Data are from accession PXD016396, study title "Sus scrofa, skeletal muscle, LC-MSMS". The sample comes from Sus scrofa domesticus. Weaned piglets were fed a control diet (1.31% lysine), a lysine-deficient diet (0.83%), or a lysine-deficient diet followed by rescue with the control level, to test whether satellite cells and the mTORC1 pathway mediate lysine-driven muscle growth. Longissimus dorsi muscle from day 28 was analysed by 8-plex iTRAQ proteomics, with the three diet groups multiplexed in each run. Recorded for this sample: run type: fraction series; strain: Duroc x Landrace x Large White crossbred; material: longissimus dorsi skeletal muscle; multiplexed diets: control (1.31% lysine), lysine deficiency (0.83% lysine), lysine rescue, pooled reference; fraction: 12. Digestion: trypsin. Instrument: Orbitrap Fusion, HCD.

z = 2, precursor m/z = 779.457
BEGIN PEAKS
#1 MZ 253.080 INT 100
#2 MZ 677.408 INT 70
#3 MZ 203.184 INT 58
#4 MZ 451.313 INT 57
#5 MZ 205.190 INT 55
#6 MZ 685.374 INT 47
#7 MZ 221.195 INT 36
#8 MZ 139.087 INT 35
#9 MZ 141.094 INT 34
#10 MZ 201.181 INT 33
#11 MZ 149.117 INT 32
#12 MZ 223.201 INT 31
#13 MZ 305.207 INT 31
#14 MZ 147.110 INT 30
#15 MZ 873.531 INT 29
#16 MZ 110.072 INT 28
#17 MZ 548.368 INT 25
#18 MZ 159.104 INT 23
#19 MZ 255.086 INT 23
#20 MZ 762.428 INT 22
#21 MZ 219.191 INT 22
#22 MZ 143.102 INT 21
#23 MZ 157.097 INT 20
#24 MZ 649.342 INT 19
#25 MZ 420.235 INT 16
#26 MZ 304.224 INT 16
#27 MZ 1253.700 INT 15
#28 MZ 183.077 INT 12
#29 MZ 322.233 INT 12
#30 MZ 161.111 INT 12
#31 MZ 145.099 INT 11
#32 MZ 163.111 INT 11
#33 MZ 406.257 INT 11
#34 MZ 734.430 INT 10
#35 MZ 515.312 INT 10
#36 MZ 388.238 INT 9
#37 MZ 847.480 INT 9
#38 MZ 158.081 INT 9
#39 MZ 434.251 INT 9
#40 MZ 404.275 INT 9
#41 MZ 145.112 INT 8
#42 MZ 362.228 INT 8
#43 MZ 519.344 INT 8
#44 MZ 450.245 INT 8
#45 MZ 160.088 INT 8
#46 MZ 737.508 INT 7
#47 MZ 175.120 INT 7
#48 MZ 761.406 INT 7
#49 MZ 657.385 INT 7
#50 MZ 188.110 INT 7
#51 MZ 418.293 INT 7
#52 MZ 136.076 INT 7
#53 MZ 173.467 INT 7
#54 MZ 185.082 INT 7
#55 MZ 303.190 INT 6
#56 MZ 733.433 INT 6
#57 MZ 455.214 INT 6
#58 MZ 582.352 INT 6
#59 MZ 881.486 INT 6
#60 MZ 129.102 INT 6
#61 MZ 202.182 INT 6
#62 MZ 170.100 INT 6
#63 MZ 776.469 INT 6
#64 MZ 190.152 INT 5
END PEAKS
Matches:
1. [+304.2054]-TLVDNYPK[+304.2054] | 0.85
Calculated mass: 1556.9024 Da | Bond coverage: 6 of 7 | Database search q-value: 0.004 | Neutral mass: 1556.899 Da | Peptide ends: one end was not made by the enzyme
Ions assigned:
136.08 Y immonium
406.26 b1
451.31 y1
519.34 b2
548.37 y2
733.43 b4
847.48 b5